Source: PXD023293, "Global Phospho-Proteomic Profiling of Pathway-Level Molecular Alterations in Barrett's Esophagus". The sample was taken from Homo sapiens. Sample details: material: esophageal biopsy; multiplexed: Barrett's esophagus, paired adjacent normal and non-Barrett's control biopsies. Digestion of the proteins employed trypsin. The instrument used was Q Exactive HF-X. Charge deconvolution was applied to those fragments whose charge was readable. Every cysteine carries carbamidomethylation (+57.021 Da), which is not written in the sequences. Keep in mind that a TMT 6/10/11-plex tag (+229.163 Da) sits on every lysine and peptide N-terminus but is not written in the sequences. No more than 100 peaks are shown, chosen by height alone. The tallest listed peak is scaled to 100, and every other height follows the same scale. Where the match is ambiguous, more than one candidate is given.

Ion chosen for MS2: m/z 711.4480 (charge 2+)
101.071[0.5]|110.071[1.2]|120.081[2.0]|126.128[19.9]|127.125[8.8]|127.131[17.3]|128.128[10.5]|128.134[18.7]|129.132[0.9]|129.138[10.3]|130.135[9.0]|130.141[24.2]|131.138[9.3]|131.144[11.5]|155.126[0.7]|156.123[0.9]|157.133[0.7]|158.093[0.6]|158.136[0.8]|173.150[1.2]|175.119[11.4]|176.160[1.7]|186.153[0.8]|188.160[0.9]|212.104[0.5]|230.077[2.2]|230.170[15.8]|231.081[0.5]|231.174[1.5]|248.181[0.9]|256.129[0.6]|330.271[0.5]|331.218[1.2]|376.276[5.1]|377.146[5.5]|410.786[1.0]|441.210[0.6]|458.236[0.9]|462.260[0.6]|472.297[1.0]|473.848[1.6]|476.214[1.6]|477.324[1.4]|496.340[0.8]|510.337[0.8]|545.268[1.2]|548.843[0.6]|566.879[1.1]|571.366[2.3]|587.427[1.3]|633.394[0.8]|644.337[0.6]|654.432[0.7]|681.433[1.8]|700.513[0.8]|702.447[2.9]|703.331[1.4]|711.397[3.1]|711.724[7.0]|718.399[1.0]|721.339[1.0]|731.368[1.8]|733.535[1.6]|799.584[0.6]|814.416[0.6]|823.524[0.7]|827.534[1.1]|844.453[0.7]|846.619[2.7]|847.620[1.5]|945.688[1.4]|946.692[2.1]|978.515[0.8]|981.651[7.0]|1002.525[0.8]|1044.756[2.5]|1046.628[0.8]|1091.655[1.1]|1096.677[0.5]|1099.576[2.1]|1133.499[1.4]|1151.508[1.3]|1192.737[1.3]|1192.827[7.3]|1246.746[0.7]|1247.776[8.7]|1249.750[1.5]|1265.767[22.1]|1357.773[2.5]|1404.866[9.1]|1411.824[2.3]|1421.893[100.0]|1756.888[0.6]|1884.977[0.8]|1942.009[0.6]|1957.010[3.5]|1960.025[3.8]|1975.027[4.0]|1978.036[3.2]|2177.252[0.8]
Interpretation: KLVGYLDR
Assignment confidence: probable
Modifications: only the fixed ones
Formula: C60[13C]8H114N14[15N]2O16
Precursor error: +0.5 ppm
Bonds covered: 6 of 7
Protein's organism: Homo sapiens
Precursor neutral mass: 1420.881 Da
Assignments: 1421.893 (p+), 130.141 (reporter ion), 126.128 (reporter ion), 128.134 (reporter ion), 127.131 (reporter ion), 230.170 (tag ion), 131.144 (reporter ion), 175.119 (y1+), 128.128 (reporter ion), 129.138 (reporter ion), 131.138 (reporter ion), 130.135 (reporter ion), 127.125 (reporter ion), 1247.776 (b7+), 702.447 (p-H2O++), 231.174 (tag ion iso1), 587.427 (b1+), 566.879 (b6++), 129.132 (reporter ion), 700.513 (b2+), 510.337 (b5++), 158.093 (y1-NH3+), 799.584 (b3+)